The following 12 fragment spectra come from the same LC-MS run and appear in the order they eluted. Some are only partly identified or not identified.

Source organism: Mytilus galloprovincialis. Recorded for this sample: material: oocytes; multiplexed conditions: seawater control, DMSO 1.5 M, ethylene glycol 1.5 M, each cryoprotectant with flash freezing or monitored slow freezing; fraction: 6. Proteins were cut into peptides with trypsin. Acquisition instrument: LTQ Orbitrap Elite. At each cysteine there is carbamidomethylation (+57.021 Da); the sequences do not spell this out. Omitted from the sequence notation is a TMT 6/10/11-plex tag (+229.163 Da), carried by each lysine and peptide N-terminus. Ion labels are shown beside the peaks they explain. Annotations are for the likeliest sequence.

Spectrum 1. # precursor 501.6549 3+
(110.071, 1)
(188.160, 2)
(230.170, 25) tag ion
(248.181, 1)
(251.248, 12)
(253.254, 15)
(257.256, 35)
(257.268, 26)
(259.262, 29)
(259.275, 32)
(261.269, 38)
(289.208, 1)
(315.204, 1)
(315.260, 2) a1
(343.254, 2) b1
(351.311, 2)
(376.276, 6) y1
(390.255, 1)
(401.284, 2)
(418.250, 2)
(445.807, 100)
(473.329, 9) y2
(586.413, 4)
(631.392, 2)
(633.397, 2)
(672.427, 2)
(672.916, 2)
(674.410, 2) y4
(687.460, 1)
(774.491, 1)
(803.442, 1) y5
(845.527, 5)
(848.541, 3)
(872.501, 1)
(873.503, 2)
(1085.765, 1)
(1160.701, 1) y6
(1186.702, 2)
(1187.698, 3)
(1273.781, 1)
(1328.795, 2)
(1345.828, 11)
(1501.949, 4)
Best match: LKESNPK (highly likely, 90%)
Calculated monoisotopic mass: 1501.9437 Da | Measured neutral mass: 1501.943 Da | Residues the ladder does not order: S4-N5

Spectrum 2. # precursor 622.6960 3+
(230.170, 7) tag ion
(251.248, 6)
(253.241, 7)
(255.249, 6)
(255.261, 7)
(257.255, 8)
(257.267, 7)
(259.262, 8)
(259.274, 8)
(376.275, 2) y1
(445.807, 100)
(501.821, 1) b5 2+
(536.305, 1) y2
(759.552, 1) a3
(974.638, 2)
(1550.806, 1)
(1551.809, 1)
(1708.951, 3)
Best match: KSLSQAQECK (highly likely, 90%)
Calculated monoisotopic mass: 1865.0649 Da | Measured neutral mass: 1865.066 Da | Residues the ladder does not order: K1-Q5, A6-E8

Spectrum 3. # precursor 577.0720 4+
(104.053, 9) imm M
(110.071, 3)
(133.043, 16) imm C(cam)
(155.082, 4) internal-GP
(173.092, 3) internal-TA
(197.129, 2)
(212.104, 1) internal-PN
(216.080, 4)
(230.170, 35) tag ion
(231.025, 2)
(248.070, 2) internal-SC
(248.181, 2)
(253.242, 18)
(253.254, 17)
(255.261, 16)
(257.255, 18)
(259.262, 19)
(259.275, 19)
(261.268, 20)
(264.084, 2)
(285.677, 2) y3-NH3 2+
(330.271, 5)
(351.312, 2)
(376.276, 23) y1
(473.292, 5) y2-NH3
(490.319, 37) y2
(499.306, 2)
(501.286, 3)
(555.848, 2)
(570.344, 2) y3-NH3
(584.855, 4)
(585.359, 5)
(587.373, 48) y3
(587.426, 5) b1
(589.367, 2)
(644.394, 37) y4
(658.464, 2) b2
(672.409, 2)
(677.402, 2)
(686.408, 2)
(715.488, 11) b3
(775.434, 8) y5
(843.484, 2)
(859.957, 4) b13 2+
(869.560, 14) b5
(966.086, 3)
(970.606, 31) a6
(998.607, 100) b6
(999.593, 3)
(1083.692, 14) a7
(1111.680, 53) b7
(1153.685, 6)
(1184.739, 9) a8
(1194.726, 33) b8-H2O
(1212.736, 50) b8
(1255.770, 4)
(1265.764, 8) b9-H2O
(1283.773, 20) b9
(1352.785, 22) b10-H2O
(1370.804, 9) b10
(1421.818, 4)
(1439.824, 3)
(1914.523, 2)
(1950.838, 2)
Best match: KAGPGELTASCMGPNK (almost certain, 99%)
Calculated monoisotopic mass: 2304.2539 Da | Measured neutral mass: 2304.259 Da | Residues the ladder does not order: P4-G5

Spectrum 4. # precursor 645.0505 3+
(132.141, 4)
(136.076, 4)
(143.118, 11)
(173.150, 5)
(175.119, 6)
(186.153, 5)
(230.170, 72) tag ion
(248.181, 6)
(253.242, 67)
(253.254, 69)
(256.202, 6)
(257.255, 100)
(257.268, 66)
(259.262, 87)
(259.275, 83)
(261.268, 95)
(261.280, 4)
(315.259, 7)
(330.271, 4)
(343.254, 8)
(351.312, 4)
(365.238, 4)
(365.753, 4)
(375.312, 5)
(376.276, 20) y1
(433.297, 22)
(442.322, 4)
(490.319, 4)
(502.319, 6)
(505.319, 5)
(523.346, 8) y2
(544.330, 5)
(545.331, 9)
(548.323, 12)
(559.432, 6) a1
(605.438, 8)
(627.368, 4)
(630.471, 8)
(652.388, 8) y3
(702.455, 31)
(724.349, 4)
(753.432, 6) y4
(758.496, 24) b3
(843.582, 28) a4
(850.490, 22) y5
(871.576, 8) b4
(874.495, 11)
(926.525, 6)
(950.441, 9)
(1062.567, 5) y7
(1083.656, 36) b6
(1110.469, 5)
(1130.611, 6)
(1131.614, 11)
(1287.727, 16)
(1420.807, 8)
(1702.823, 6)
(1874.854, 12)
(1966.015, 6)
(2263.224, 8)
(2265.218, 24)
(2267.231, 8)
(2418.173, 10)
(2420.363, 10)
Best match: KGNLPDPTEFK (highly likely, 90%)
Calculated monoisotopic mass: 1932.1289 Da | Measured neutral mass: 1932.130 Da | Residues the ladder does not order: K1-N3, P5-D6

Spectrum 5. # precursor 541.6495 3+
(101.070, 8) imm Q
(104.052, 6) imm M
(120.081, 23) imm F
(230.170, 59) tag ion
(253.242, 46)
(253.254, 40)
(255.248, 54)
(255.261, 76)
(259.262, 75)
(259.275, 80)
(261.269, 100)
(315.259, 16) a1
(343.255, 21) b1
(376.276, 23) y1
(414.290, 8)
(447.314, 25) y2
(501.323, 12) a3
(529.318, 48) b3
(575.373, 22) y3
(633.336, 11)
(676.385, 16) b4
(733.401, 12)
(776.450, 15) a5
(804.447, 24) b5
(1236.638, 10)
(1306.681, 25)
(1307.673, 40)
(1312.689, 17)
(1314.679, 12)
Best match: IGEFQMIQAK (almost certain, 99%)
Calculated monoisotopic mass: 1621.9267 Da | Measured neutral mass: 1621.927 Da | Residues the ladder does not order: G2-E3, M6-I7

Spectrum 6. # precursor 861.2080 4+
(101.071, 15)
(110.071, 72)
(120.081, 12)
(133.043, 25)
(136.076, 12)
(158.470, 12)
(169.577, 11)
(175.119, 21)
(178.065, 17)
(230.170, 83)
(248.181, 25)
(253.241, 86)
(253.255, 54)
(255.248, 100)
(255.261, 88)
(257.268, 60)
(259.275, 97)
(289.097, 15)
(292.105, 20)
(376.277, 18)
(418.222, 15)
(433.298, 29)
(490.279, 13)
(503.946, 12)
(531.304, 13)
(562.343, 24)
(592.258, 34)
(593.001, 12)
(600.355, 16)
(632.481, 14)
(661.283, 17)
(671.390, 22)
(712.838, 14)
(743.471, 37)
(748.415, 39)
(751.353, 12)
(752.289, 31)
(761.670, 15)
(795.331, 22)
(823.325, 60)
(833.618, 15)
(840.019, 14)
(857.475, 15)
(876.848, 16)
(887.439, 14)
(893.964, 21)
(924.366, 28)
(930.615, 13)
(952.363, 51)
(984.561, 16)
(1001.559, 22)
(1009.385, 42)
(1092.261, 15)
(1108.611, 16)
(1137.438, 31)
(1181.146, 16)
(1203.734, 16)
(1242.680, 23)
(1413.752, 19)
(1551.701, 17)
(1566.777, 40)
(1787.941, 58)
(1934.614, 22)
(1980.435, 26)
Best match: unknown
Measured neutral mass: 3440.803 Da
Part of the spectrum fits: SCDCAEGQCQAGEHYLDQLKDTVAFSMPNKR, charge 5, m/z 861.42; its peaks: y1 175.119, b3 592.258, y4 743.471, b4 752.289, b5 823.325, b7 1009.385, y7 1108.611

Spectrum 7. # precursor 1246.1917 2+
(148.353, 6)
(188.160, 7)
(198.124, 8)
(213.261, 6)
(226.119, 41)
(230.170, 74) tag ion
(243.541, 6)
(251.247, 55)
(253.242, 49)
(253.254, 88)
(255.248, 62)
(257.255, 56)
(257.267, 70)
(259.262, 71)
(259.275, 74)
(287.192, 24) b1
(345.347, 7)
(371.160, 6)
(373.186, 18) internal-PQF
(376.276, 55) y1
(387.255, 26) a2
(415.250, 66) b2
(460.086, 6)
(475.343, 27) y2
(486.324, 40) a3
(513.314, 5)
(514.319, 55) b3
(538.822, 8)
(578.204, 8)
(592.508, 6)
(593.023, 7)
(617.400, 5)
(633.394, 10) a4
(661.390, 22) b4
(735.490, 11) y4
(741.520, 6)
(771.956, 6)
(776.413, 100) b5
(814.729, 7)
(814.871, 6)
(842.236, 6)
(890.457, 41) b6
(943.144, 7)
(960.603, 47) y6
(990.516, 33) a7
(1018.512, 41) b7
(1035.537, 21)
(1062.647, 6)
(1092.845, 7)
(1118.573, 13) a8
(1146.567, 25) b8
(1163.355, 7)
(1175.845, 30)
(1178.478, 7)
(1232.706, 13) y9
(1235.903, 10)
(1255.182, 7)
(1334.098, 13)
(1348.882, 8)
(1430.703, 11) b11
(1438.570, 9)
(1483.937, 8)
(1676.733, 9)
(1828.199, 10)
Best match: GQVFDNQQIGNTPQFIVK (almost certain, 99%)
Calculated monoisotopic mass: 2490.3637 Da | Measured neutral mass: 2490.369 Da | Residues the ladder does not order: G10-N11, P13-Q14, F15-I16

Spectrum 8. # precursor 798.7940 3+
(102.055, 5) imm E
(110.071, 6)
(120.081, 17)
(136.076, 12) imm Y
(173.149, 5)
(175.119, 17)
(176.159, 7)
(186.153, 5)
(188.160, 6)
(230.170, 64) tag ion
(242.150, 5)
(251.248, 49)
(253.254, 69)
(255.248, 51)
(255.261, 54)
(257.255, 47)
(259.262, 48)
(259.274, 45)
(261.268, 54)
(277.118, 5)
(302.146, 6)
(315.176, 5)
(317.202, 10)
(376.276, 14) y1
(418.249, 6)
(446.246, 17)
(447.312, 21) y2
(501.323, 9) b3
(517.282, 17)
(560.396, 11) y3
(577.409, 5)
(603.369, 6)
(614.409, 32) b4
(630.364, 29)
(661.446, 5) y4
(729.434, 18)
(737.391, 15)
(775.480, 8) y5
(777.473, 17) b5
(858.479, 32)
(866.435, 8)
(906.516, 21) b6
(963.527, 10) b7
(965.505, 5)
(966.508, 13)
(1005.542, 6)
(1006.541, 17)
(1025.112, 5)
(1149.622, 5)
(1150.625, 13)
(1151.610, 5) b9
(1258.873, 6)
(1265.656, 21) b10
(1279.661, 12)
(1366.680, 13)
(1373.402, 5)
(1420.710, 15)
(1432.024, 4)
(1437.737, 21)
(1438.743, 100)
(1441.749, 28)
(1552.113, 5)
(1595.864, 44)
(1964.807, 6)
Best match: IGTIYEGTSNIQLNTIAK (highly likely, 90%)
Calculated monoisotopic mass: 2393.3572 Da | Measured neutral mass: 2393.360 Da | Residues the ladder does not order: I1-T3, T8-S9, I11-L13
Likely also present: SEALVEFIASGSR, charge 2, m/z 797.94; its peaks: y1 175.119, b2 446.246, b3 517.282, b4 630.364, b5 729.434, y7 737.391, b6 858.479, y8 866.435, y9 965.505, b7 1005.542, y11 1149.622

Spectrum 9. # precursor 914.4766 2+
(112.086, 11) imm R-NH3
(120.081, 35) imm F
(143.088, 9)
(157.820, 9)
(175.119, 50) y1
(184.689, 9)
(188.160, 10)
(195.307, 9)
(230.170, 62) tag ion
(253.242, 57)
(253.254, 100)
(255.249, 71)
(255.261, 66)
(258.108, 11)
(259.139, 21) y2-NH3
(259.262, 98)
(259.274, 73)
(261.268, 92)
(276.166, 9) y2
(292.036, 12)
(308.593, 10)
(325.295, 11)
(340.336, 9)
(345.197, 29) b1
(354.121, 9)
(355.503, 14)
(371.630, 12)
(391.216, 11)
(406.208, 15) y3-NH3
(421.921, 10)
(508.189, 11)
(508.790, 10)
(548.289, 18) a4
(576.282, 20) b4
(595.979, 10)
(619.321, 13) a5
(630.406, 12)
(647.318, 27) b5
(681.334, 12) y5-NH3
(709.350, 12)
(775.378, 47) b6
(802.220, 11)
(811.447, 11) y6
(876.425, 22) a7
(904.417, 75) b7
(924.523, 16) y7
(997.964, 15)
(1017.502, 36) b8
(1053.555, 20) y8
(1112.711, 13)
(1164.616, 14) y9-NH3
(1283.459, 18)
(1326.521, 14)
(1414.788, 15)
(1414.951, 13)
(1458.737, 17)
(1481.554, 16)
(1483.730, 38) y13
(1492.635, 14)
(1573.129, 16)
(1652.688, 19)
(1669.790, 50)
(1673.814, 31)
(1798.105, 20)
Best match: DGSSAQEIIQFFTR (almost certain, 99%)
Calculated monoisotopic mass: 1826.9366 Da | Measured neutral mass: 1826.939 Da | Residues the ladder does not order: G2-S4, I9-F12

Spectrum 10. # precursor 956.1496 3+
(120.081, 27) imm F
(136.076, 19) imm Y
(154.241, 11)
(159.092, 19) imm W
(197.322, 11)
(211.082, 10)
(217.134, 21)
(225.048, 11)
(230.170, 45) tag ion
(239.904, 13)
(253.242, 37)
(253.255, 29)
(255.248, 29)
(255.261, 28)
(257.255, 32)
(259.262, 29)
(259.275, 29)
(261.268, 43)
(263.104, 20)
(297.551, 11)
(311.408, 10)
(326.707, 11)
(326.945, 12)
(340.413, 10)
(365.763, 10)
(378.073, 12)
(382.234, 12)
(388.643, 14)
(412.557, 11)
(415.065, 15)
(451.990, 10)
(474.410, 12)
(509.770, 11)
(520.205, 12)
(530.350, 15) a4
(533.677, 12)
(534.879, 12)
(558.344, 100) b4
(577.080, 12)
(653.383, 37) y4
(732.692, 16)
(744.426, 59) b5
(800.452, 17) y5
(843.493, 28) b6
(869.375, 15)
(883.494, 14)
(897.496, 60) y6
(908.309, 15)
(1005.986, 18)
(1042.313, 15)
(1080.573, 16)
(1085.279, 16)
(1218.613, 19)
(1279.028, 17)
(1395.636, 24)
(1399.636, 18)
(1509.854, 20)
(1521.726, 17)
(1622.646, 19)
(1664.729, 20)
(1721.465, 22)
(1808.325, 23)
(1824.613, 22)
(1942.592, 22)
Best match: AGTVWVNCYDVFDAAAPFGGYK (highly likely, 90%)
Calculated monoisotopic mass: 2865.4202 Da | Measured neutral mass: 2865.427 Da | Residues the ladder does not order: A1-V4, N7-A16, G19-K22

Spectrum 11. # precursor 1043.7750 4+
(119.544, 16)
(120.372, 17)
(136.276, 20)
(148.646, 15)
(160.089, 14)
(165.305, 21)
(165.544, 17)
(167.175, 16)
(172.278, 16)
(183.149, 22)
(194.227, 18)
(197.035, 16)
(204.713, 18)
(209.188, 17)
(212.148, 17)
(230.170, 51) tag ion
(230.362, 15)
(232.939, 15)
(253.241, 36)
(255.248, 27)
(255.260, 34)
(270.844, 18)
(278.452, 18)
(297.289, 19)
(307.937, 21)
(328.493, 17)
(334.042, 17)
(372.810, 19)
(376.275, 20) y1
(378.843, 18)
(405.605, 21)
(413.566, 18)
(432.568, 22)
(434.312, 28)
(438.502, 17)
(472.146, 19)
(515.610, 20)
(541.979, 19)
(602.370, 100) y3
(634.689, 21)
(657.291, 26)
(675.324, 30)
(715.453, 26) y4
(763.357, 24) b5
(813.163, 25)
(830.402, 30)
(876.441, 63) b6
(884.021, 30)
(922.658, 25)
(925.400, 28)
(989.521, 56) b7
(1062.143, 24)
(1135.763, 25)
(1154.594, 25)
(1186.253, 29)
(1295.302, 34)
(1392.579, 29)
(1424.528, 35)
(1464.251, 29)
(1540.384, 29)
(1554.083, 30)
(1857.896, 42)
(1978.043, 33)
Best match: ASQCSIIYGQCSEICGVNHSFMPIVIEFIPEK (about even, 60%)
Measured neutral mass: 4171.071 Da

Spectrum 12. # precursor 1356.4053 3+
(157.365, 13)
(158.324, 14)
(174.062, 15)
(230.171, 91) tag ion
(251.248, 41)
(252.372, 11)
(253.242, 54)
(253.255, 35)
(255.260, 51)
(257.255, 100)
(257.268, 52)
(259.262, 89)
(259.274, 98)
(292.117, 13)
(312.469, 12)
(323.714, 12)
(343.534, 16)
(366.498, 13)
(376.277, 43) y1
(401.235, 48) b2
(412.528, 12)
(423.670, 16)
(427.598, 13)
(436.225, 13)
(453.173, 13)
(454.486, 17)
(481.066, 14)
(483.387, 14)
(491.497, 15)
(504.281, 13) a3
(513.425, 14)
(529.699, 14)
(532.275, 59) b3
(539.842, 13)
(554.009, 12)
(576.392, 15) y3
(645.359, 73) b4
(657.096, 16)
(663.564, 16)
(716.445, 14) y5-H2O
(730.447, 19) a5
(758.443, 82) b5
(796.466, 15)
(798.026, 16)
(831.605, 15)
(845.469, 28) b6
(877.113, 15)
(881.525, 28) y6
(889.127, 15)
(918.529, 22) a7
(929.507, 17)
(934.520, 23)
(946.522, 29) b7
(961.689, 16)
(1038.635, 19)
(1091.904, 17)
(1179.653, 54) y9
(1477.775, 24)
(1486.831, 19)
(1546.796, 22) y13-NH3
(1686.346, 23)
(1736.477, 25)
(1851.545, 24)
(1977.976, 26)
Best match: GNMLLSTPILEDIKIEYDVNGNPNSFGTTVK (highly likely, 90%)
Calculated monoisotopic mass: 4066.1905 Da | Measured neutral mass: 4066.194 Da | Residues the ladder does not order: G1-N2, P8-N22, P23-S25, F26-T28, T29-V30